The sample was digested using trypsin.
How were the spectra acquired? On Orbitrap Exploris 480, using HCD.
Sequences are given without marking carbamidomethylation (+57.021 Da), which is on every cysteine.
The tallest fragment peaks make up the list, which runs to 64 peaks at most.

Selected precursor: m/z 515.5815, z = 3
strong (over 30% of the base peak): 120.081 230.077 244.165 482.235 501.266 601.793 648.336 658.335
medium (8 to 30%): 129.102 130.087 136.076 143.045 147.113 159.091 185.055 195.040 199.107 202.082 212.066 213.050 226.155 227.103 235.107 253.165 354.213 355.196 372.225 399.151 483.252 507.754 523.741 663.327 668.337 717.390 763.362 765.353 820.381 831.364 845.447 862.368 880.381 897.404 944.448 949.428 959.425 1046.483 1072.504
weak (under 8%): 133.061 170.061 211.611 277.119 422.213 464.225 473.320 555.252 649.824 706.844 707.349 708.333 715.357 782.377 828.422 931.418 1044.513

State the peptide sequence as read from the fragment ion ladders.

Neutral mass 1543.723 Da (precursor m/z 515.5815, 3+).

From a start of water plus a proton (19.018), the y ions read from the C-terminal end:
y1 147.113: +128.095 = K
y2 244.165: +97.052 = P
y3 372.225: +128.060 = Q
y4 501.266: +129.041 = E
y5 648.336: +147.070 = F
y6 763.362: +115.026 = D
y7 820.381: +57.019 = G
y8 949.428: +129.047 = E
y9 1046.483: +97.055 = P
Step from the final y ion to the whole peptide (MH+): 498.25 = a gap of unknown composition

Series: b; read from: N-terminus; start: a proton (1.007):
b2 230.077: +229.070 = tentatively D + N, order unknown
b? 782.377: +552.300 = a gap of unknown composition
b? 897.404: +115.027 = D

The complement of y 1046.483 lies 269.18 from b 230.077: tentatively L/I + R, order unknown

Result: (229.070 Da)(269.18 Da)PEGDFEQPK, incomplete where a mass is shown.

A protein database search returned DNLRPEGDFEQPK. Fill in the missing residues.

- DN: calculated 229.070, observed 229.070
- LR: calculated 269.185, observed 269.18
Whole peptide: calculated 1543.727 Da, measured 1543.723.

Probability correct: 99%
What each peak is: Imm-F (120.081) | y1-H2O+ (129.102) | y1-NH3+ (130.087) | y1+ (147.113) | internal PE-CO (199.107) | a2+ (202.082) | b2-H2O+ (212.066) | b2-NH3+ (213.050) | y2-H2O+ (226.155) | internal PE (227.103) | b2+ (230.077) | y2+ (244.165) | internal FE (277.119) | y3-H2O+ (354.213) | y3-NH3+ (355.196) | y3+ (372.225) | internal PEGD (399.151) | b4-NH3+ (482.235) | y4-H2O+ (483.252) | y4+ (501.266) | y9++ (523.741) | y10++ (601.793) | y5+ (648.336) | y11-NH3++ (649.824) | y11++ (658.335) | y12-NH3++ (706.844) | b6-H2O+ (707.349) | b6-NH3+ (708.333) | y12++ (715.357) | y6+ (763.362) | b7-NH3+ (765.353) | b7+ (782.377) | y7+ (820.381) | b8-NH3+ (880.381) | b8+ (897.404) | y8-H2O+ (931.418) | y8+ (949.428) | y9+ (1046.483)